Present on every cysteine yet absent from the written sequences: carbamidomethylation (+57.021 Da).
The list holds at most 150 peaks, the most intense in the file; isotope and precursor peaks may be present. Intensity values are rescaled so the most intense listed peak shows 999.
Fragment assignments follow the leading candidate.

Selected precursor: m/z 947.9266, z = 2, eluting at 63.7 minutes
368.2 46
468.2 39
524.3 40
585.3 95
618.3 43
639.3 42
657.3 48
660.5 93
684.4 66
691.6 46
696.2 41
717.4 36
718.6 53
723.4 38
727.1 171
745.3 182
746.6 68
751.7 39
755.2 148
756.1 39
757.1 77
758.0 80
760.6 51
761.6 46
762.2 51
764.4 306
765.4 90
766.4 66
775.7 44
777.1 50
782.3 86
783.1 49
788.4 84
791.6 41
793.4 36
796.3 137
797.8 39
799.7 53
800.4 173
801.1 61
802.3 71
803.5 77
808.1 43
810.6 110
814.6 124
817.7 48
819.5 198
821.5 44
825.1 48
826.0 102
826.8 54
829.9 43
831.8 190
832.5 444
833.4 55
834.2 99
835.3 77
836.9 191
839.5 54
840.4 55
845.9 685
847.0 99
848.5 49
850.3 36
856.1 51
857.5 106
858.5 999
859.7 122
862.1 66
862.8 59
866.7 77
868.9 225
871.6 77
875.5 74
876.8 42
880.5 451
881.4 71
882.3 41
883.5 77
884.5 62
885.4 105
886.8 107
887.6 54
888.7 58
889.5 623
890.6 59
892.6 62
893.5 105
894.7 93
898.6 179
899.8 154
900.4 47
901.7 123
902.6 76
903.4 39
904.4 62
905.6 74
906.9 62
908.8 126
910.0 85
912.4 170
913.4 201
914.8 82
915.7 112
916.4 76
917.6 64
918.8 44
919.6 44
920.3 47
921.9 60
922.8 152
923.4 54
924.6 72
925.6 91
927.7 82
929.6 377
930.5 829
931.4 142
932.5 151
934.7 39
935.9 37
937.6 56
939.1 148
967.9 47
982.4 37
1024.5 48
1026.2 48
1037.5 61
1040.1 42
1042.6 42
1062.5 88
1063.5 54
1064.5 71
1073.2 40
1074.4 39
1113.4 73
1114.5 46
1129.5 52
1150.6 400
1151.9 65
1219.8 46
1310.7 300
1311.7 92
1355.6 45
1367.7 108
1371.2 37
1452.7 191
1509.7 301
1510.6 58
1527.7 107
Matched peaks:
- y5, 585.3
- y12++, 727.1
- y6, 745.3
- b14++, 764.4
- b8, 766.4
- y14++, 819.5
- y7-H2O, 840.4
- b15++, 845.9
- y7, 858.5
- y7 M+1, 859.7
- y15++, 868.9
- b16++, 889.5
- prec-H2O++, 939.1
- b10, 1037.5
- y9, 1129.5
- b11, 1150.6
- b12, 1310.7
- b12 M+1, 1311.7
- y11, 1355.6
- b13, 1367.7
- y12, 1452.7
- y13, 1509.7
- b14, 1527.7
Sequence: SAVQGPPERDLCGCYSV (high)
Modified residues: only the fixed ones; Elemental formula: C78H123N23O28S2; Theoretical neutral mass: 1893.8349 Da; Precursor mass error: +2.0 ppm; Matched intensity: 33%; Cleavages seen: 13 of 16; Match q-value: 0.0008; Precursor neutral mass: 1893.839 Da; Peptide ends: one end was not made by the enzyme

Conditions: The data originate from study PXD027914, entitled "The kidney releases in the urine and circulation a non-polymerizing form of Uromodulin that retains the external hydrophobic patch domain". In terms of species, the sample is from Homo sapiens. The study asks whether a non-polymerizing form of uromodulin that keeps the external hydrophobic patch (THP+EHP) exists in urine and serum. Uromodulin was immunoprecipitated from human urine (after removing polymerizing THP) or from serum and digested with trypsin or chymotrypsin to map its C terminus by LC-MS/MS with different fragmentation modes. The sample: method: Orbitrap Fusion Lumos, trypsin digest, CID. Protein cleavage by trypsin. Dissociation method: CID. MS2 resolution: low (0.5 m/z tolerance).